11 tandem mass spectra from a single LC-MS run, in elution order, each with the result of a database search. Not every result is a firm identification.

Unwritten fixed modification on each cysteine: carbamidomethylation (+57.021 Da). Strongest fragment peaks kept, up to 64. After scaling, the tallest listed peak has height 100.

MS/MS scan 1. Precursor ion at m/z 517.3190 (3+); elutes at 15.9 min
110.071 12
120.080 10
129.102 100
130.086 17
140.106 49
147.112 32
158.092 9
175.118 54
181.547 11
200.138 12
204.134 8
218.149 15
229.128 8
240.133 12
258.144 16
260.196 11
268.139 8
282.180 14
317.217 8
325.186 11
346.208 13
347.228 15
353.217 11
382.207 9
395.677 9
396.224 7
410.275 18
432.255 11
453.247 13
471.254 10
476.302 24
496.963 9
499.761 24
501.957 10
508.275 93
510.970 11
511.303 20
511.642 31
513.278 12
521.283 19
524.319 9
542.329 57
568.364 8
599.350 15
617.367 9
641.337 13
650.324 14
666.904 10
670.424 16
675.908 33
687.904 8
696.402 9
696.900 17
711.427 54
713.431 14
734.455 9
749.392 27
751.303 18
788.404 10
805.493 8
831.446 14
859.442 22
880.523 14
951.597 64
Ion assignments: 147.112 -> y1 +K | 218.149 -> y2 +A | 346.208 -> y4 +GA | 542.329 -> y6 +PV | 670.424 -> y7 +K | 951.597 -> y9 +PK(prop) | 476.302 -> y9(2+) | 568.364 -> y10(2+) +K(prop) | 675.908 -> y13(2+) +GGT | 711.427 -> y14(2+) +A | 200.138 -> b2 +KA | 599.350 -> b6 | 696.402 -> b7 +P | 880.523 -> b8 +K(prop) | 666.904 -> b13(2+) | 129.102 -> y1-H2O | 130.086 -> y1-NH3 | 240.133 -> b3-NH3 | 120.080 -> b3-H2O(2+) | 432.255 -> b8-NH3(2+) | 511.642 -> prec-NH3(3+) | 325.186 -> int(PVGA) | 396.224 -> int(PVGAA) | 410.275 -> int(PK(prop)K)
Call: KAGGTK(prop)PK(prop)KPVGAAK
P(correct): 80%
Neutral mass: 1548.935 Da

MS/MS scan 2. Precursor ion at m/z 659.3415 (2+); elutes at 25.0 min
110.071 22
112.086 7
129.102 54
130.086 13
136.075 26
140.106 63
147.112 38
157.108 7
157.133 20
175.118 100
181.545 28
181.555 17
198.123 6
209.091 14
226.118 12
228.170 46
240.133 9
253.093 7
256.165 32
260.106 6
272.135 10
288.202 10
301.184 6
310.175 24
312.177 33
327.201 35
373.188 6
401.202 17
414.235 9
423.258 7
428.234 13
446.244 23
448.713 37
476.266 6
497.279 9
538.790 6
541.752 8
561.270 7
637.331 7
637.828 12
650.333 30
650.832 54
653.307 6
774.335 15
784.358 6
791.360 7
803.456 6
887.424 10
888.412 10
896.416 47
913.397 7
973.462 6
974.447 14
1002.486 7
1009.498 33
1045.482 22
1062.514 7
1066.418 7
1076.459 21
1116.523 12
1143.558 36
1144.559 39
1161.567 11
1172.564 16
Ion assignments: 175.118 -> y1 +R | 446.244 -> y3 +RD | 561.270 -> y4 +D | 791.360 -> y6 +TE | 1062.514 -> y9 +ASL | 256.165 -> b2 +K(prop)A | 327.201 -> b3 +A | 414.235 -> b4 +S | 1143.558 -> b10 | 157.108 -> y1-H2O | 272.135 -> y2-H2O | 428.234 -> y3-H2O | 774.335 -> y6-NH3 | 887.424 -> y7-NH3 | 973.462 -> y8-H2O | 974.447 -> y8-NH3 | 1045.482 -> y9-NH3 | 1116.523 -> y10-NH3 | 310.175 -> b3-NH3 | 157.133 -> a1 | 228.170 -> a2 | 650.333 -> prec-H2O(2+) | 650.832 -> prec-NH3(2+) | 112.086 -> immonium R-NH3 | 1144.559 -> b10 M+1
Call: K(prop)AASLTEDRDR
P(correct): 90%
Molecular formula: C53H92N18O21 | Backbone bonds with an ion: 7 of 10 | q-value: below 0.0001 | Protein's organism: Homo sapiens | Neutral mass: 1316.668 Da | Order not shown by the fragments: K1-A2, T6-E7, R9-D10

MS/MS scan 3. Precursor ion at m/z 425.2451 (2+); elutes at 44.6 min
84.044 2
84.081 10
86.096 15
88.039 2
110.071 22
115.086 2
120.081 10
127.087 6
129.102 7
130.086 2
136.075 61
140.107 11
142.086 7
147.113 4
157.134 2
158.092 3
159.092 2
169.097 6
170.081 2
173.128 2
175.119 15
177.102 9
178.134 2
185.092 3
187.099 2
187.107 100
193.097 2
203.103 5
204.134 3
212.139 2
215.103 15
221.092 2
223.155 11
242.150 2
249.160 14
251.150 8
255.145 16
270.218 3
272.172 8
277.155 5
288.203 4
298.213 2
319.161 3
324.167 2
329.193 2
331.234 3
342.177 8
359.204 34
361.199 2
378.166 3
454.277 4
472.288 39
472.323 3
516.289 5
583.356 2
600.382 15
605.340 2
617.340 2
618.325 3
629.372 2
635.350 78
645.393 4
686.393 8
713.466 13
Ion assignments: 147.113 -> y1 +K | 331.234 -> y2 +K(prop) | 645.393 -> y5 +SNL | 129.102 -> y1-H2O | 130.086 -> y1-NH3 | 177.102 -> a2 | 84.081 -> immonium K-NH3 | 86.096 -> immonium L/I | 120.081 -> immonium F
Call: GFSNLK(prop)K
P(correct): 35%
Neutral mass: 848.476 Da

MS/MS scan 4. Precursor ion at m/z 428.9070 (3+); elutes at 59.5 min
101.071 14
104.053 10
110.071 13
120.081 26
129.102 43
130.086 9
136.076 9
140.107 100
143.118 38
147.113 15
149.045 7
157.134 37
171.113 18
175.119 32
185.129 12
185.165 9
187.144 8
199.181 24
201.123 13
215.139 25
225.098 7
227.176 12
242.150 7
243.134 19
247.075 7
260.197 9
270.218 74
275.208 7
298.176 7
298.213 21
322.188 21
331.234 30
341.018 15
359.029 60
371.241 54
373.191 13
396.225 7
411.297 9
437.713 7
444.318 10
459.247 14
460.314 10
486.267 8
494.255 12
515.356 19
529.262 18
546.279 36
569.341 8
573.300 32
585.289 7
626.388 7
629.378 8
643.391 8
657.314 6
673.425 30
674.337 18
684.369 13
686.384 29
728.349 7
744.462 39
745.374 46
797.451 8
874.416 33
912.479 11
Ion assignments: 175.119 -> y1 +R | 322.188 -> y2 +F | 459.247 -> y3 +H | 546.279 -> y4 +S | 674.337 -> y5 +Q | 745.374 -> y6 +A | 373.191 -> y6(2+) | 874.416 -> y7 +E | 437.713 -> y7(2+) | 494.255 -> y8(2+) +L | 298.213 -> b2 +K(prop)L | 411.297 -> b3 +L | 657.314 -> y5-NH3 | 728.349 -> y6-NH3 | 157.134 -> a1 | 270.218 -> a2 | 101.071 -> immonium Q | 110.071 -> immonium H | 120.081 -> immonium F
Call: K(prop)LLEAQSHFR
P(correct): 85%
Molecular formula: C58H93N17O16 | Backbone bonds with an ion: 8 of 9 | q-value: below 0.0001 | Protein's organism: Homo sapiens | Neutral mass: 1283.699 Da | Order not shown by the fragments: K1-L2

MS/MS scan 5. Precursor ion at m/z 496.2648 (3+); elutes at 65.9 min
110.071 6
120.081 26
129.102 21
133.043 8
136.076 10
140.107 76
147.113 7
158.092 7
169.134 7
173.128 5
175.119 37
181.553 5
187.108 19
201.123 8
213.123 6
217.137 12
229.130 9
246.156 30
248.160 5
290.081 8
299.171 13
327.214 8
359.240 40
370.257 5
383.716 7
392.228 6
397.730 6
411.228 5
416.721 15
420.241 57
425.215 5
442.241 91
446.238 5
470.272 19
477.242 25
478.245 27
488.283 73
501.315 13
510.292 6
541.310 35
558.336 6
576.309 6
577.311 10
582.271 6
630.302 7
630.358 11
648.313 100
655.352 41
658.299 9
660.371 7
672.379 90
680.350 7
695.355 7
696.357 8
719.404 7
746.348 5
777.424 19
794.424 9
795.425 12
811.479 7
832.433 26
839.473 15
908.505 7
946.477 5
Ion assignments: 175.119 -> y1 +R | 246.156 -> y2 +A | 359.240 -> y3 +I | 488.283 -> y4 +E | 648.313 -> y5 +C | 832.433 -> y6 +K(prop) | 416.721 -> y6(2+) | 946.477 -> y7 +N | 327.214 -> b3 +RGL | 442.241 -> b4 +D | 541.310 -> b5 +V | 655.352 -> b6 +N | 839.473 -> b7 +K(prop) | 420.241 -> b7(2+) | 158.092 -> y1-NH3 | 229.130 -> y2-NH3 | 470.272 -> y4-H2O | 630.302 -> y5-H2O | 425.215 -> b4-NH3 | 811.479 -> a7 | 290.081 -> int(CE) | 299.171 -> int(NK(prop)) | 133.043 -> immonium C(cam)
Call: RGLDVNK(prop)CEIAR
P(correct): 90%
Molecular formula: C61H107N21O20S | Backbone bonds with an ion: 9 of 11 | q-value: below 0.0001 | Protein's organism: Homo sapiens | Neutral mass: 1485.773 Da | Order not shown by the fragments: R1-L3

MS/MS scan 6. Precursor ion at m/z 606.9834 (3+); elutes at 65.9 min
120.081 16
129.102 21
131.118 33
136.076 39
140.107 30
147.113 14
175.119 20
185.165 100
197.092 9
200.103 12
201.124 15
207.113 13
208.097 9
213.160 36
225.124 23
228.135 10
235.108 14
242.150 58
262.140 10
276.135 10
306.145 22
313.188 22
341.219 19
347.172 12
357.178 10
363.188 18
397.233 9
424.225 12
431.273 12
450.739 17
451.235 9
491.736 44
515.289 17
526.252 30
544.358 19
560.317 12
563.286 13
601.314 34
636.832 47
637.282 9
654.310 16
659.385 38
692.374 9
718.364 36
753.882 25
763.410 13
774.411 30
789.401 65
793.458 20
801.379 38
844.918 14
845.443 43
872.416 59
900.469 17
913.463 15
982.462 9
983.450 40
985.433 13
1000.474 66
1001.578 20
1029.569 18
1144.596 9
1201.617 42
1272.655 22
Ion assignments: 175.119 -> y1 +R | 431.273 -> y3 +QK | 544.358 -> y4 +I | 659.385 -> y5 +D | 774.411 -> y6 +D | 845.443 -> y7 +A | 1029.569 -> y8 +K(prop) | 515.289 -> y8(2+) | 1144.596 -> y9 +D | 1201.617 -> y10 +G | 601.314 -> y10(2+) | 1272.655 -> y11 +A | 636.832 -> y11(2+) | 718.364 -> y12(2+) +Y | 753.882 -> y13(2+) +A | 789.401 -> y14(2+) +A | 242.150 -> b2 +LQ | 313.188 -> b3 +A | 844.918 -> y15-NH3(2+) | 225.124 -> b2-NH3 | 200.103 -> int(QA) | 207.113 -> int(AY-CO) | 235.108 -> int(AY) | 306.145 -> int(AAY) | 357.178 -> int(GDK(prop)) | 136.076 -> immonium Y
Call: LQAAYAGDK(prop)ADDIQKR
P(correct): 90%
Molecular formula: C78H127N23O27 | Backbone bonds with an ion: 13 of 15 | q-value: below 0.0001 | Protein's organism: Homo sapiens | Neutral mass: 1817.928 Da | Order not shown by the fragments: L1-Q2, Q14-K15

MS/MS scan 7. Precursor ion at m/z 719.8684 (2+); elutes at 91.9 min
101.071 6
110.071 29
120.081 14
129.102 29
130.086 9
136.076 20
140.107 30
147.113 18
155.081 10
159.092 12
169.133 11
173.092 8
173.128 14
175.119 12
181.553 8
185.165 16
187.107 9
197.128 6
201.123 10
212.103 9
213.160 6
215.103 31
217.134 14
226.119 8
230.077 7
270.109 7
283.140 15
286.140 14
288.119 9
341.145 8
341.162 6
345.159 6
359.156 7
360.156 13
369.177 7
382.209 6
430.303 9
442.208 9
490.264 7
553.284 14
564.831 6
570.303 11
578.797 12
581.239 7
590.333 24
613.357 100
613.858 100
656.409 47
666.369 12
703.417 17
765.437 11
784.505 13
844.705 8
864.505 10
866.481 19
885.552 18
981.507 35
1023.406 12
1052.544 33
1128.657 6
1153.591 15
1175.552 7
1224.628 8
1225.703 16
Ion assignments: 147.113 -> y1 +K | 430.303 -> y3 +K(prop)V | 590.333 -> y4 +C | 703.417 -> y5 +I | 866.481 -> y6 +Y | 981.507 -> y7 +D | 1052.544 -> y8 +A | 1153.591 -> y9 +T | 1224.628 -> y10 +A | 215.103 -> b2 +VD | 286.140 -> b3 +A | 129.102 -> y1-H2O | 130.086 -> y1-NH3 | 369.177 -> b4-H2O | 187.107 -> a2 | 270.109 -> int(DAT-H2O) | 288.119 -> int(DAT) | 359.156 -> int(DATA) | 136.076 -> immonium Y
Call: VDATADYICK(prop)VK
P(correct): 90%
Molecular formula: C63H103N15O21S | Backbone bonds with an ion: 9 of 11 | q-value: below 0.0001 | Protein's organism: Homo sapiens | Neutral mass: 1437.722 Da | Order not shown by the fragments: V1-D2, K10-V11

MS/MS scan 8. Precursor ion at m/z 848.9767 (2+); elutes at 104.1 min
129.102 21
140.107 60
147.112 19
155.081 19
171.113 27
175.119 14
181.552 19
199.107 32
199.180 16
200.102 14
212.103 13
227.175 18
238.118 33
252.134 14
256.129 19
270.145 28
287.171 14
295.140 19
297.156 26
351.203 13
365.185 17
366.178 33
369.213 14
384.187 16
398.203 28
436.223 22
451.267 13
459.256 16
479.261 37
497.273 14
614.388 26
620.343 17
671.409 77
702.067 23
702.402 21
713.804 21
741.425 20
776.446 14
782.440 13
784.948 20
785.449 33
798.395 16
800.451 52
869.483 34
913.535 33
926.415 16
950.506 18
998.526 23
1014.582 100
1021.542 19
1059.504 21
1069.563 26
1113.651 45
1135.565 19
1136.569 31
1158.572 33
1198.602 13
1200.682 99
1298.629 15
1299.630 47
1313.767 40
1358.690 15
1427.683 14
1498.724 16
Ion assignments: 147.112 -> y1 +K | 614.388 -> y5 | 671.409 -> y6 +G | 800.451 -> y7 +E | 913.535 -> y8 +I | 1014.582 -> y9 +T | 1113.651 -> y10 +V | 1200.682 -> y11 +S | 1313.767 -> y12 +L | 784.948 -> y15(2+) +PGT | 384.187 -> b5 | 497.273 -> b6 +L | 129.102 -> y1-H2O | 782.440 -> y7-H2O | 366.178 -> b5-H2O | 479.261 -> b6-H2O | 212.103 -> int(GPG) | 238.118 -> int(PGT-H2O) | 256.129 -> int(PGT) | 351.203 -> int(PSK(prop)-H2O) | 369.213 -> int(PSK(prop)) | 785.449 -> y15(2+) M+1
Call: AGPGTLSVTIEGPSK(prop)VK
P(correct): 85%
Molecular formula: C75H129N19O25 | Backbone bonds with an ion: 10 of 16 | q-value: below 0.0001 | Protein's organism: Homo sapiens | Neutral mass: 1695.939 Da | Order not shown by the fragments: A1-G2, P3-T5, P13-V16

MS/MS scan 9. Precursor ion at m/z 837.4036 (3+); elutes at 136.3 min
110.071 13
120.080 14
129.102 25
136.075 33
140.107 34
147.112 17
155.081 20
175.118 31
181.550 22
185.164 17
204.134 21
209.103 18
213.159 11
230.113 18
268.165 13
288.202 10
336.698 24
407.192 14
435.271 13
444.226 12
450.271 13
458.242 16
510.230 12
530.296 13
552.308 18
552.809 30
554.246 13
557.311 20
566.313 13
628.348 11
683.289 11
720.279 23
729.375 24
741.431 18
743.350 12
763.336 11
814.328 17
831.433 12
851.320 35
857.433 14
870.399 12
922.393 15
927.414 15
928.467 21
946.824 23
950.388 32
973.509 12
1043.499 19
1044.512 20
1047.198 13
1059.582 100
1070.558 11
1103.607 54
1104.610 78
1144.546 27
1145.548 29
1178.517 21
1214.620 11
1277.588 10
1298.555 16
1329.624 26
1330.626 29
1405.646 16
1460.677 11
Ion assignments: 147.112 -> y1 +K | 554.246 -> y4 +DYE | 683.289 -> y5 +E | 814.328 -> y6 +M | 927.414 -> y7 +L | 1298.555 -> y10 +NEQ | 458.242 -> b3 +ICK(prop) | 557.311 -> b4 +V | 741.431 -> b6 +LA | 129.102 -> y1-H2O | 136.075 -> immonium Y
Call: ICK(prop)VLAVNQENEQLMEDYEK as its M+1 isotope
P(correct): 40%
Neutral mass: 2509.189 Da (M+1 peak)

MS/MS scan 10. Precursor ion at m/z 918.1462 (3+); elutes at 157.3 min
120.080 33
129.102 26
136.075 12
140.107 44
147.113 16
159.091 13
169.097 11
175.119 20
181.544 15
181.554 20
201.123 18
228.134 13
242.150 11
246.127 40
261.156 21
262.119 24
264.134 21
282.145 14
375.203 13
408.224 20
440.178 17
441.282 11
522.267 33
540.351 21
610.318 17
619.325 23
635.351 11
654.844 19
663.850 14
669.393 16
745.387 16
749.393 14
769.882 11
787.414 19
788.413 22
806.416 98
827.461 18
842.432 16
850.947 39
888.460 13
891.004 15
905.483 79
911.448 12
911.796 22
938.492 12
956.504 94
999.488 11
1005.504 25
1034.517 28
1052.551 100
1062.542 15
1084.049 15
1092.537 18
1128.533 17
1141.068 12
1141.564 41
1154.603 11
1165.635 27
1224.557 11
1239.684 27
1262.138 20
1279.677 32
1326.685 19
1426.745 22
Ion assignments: 147.113 -> y1 +K | 261.156 -> y2 +N | 408.224 -> y3 +F | 522.267 -> y4 +N | 635.351 -> y5 +L | 749.393 -> y6 +N | 375.203 -> y6(2+) | 806.416 -> y7 +G | 905.483 -> y8 +V | 1052.551 -> y9 +F | 1165.635 -> y10 +L | 1279.677 -> y11 +N | 1426.745 -> y12 +F | 441.282 -> b3 +KQK(prop) | 540.351 -> b4 +V | 669.393 -> b5 +E | 827.461 -> b7 +GT | 956.504 -> b8 +E | 1154.603 -> b10 +PT | 1326.685 -> b12 +TA | 663.850 -> b12(2+) | 850.947 -> b15(2+) +FNL | 129.102 -> y1-H2O | 888.460 -> y8-NH3 | 1005.504 -> y18-NH3(2+) | 120.080 -> b2-H2O(2+) | 938.492 -> b8-H2O | 619.325 -> b11-H2O(2+) | 654.844 -> b12-H2O(2+) | 842.432 -> b15-NH3(2+) | 228.134 -> int(NL) | 262.119 -> int(FN)
Call: KQK(prop)VEGTEPTTAFNLFVGNLNFNK
P(correct): 60%
Runners-up: K(prop)QKVEGTEPTTAFNLFVGNLNFNK (30%)
Localization is not certain.
Protein's organism: Homo sapiens | Neutral mass: 2751.417 Da

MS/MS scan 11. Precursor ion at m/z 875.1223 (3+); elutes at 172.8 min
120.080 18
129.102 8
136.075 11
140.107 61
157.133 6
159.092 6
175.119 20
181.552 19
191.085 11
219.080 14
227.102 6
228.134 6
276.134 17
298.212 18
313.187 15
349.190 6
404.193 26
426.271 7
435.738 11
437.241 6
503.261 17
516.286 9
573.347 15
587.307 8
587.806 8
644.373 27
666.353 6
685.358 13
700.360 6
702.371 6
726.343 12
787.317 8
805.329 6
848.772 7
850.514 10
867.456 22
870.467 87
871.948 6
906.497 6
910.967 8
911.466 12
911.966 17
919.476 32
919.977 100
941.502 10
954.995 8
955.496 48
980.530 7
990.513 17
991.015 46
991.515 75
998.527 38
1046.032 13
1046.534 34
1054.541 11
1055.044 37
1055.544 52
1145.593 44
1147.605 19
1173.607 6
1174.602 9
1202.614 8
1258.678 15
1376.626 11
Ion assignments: 175.119 -> y1 +R | 573.347 -> y4 +IRE | 1173.607 -> y9 | 587.307 -> y9(2+) | 919.476 -> y15(2+) | 954.995 -> y16(2+) +A | 990.513 -> y17(2+) +A | 1054.541 -> y18(2+) +Q | 219.080 -> b2 +SM | 516.286 -> b4 +LK(prop) | 980.530 -> b9 | 910.967 -> y15-NH3(2+) | 1046.032 -> y18-NH3(2+) | 349.190 -> b6-H2O(2+) | 191.085 -> a2 | 159.092 -> immonium W | 587.806 -> y9(2+) M+1 | 911.466 -> y15-NH3(2+) M+1 | 911.966 -> y15-NH3(2+) M+2
Call: SMLK(prop)QAAPPIELDAVWEDIRER
P(correct): 40%
Neutral mass: 2622.345 Da

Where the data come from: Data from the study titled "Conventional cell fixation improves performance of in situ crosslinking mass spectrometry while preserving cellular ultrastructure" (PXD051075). The study covers Escherichia coli and Homo sapiens. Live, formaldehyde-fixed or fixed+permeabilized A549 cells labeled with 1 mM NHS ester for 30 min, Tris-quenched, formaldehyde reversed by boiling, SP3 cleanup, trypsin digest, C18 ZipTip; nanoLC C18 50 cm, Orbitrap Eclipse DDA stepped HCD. Sample details: strain: A549; material: cells; treatment: 4% formaldehyde fixation; dose: 1 mM labeling reagent; time: 30 min labeling; medium: Ham's F-12K with 10% FBS. The proteins were cleaved with trypsin. Instrument and fragmentation method: Orbitrap Eclipse, HCD.